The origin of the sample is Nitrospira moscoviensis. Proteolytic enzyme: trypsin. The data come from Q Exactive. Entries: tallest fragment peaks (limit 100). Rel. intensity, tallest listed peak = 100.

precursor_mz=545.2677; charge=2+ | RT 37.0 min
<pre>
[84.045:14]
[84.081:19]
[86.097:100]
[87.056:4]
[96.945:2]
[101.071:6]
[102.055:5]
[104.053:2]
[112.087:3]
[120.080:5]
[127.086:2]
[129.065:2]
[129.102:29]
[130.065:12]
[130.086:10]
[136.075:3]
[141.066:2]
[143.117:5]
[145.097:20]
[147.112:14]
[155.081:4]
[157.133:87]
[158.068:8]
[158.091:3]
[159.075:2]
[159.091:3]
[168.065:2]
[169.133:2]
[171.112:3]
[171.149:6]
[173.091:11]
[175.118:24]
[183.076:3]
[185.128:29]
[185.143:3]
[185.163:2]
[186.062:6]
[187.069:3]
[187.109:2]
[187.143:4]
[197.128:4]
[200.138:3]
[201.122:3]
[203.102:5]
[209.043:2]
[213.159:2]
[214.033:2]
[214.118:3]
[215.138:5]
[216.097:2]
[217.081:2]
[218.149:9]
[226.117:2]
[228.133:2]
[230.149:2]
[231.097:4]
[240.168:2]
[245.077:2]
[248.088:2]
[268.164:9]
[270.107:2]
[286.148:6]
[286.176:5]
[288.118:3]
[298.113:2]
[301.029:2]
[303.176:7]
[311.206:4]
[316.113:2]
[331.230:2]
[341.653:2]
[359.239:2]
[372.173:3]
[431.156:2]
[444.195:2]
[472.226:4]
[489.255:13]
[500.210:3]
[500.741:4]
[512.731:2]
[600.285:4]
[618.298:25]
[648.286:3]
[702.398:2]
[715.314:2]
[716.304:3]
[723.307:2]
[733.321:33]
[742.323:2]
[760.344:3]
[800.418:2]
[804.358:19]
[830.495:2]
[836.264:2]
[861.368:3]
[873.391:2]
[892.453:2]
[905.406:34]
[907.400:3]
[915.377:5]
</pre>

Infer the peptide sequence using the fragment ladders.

The precursor, m/z 545.2677 with charge state 2+, has neutral mass 1088.521 Da.

y-ion ladder, read starting at the C-terminus, from H2O plus a proton (19.018):
y1 175.118: +156.100 = R
y2 303.176: +128.058 = Q
y3 489.255: +186.079 = W
y4 618.298: +129.043 = E
y5 733.321: +115.023 = D
y6 804.358: +71.037 = A
y7 905.406: +101.048 = T
MH+ exceeds the last y ion by 184.12, corresponding to a gap, perhaps A + L/I

The b-ion series, read from the N-terminus, with a start of 1.007 (one proton):
b2 185.128: +184.121 = a gap, perhaps A + L/I
b3 286.176: +101.048 = T

Together the steps give [184.121]TADEWQR, with each open stretch written as its mass.

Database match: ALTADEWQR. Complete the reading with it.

184.121 = AL (calculated 184.121)
Total: 1088.525 Da calculated, 1088.521 Da from the precursor.

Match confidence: confident
Annotated peaks:
* 84.045 = immonium E-H2O
* 86.097 = immonium L/I
* 101.071 = immonium Q
* 102.055 = immonium E
* 112.087 = immonium R-NH3
* 145.097 = TA-CO internal
* 155.081 = TA-H2O internal
* 157.133 = a2
* 158.091 = y1-NH3
* 159.075 = AD-CO internal
* 159.091 = immonium W
* 173.091 = TA internal
* 175.118 = y1
* 185.128 = b2
* 187.069 = AD internal
* 187.143 = LT-CO internal
* 197.128 = LT-H2O internal
* 215.138 = LT internal
* 217.081 = DE-CO internal
* 245.077 = DE internal
* 268.164 = b3-H2O
* 270.107 = TAD-H2O internal
* 286.148 = y2-NH3
* 286.176 = b3
* 288.118 = TAD internal
* 303.176 = y2
* 316.113 = ADE internal
* 431.156 = DEW internal
* 472.226 = y3-NH3
* 489.255 = y3
* 500.741 = y8-H2O++
* 600.285 = y4-H2O
* 618.298 = y4
* 715.314 = y5-H2O
* 733.321 = y5
* 804.358 = y6
* 905.406 = y7